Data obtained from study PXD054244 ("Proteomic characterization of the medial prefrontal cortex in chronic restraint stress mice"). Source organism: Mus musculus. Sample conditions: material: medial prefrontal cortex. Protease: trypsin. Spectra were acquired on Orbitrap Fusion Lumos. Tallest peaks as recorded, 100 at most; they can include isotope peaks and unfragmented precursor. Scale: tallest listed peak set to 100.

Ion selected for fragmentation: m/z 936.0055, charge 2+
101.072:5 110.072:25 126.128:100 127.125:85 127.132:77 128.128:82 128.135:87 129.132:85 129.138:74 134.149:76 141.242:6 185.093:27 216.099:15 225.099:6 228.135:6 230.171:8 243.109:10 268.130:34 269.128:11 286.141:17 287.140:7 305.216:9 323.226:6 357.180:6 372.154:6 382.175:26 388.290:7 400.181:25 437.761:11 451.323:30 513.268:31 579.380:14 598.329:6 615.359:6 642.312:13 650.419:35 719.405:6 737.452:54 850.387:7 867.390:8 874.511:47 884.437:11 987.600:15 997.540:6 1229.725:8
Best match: [Acetyl]-AATNLENQLHSAQK[TMTpro]
Confidence: 0.99
Mods: acetylation on the N-terminus and a TMTpro tag on K14; Elemental formula: C73[13C]7H132N22[15N]2O27; Calculated monoisotopic mass: 1869.9869 Da; Precursor mass error: +5.1 ppm; Intensity explained: 92%; Bonds covered: 11 of 13; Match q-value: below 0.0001; Source protein: Coiled-coil domain-containing protein 92 (Ccdc92, Q8VDN4); Residues: 2-15; Neutral mass: 1869.996 Da; Residues the ladder does not order: A1-A2, N7-Q8
Ions assigned: y1+ at 451.323, y2+ at 579.380, y3+ at 650.419, y4+ at 737.452, y5+ at 874.511, y6+ at 987.600, y8++ at 615.359, b2+ at 185.093, b3+ at 286.141, b4+ at 400.181, b5+ at 513.268, b6+ at 642.312, b3-H2O+ at 268.130, b4-H2O+ at 382.175, b8-NH3+ at 867.390, int TN at 216.099, int HS at 225.099, int NL at 228.135, int NQ at 243.109, int NLE at 357.180, int ENQ at 372.154, imm Q at 101.072, imm H at 110.072, intact tag at 305.216, reporter at 126.128, reporter at 127.125, reporter at 127.132, reporter at 128.128, reporter at 128.135, reporter at 129.132, reporter at 129.138, reporter at 134.149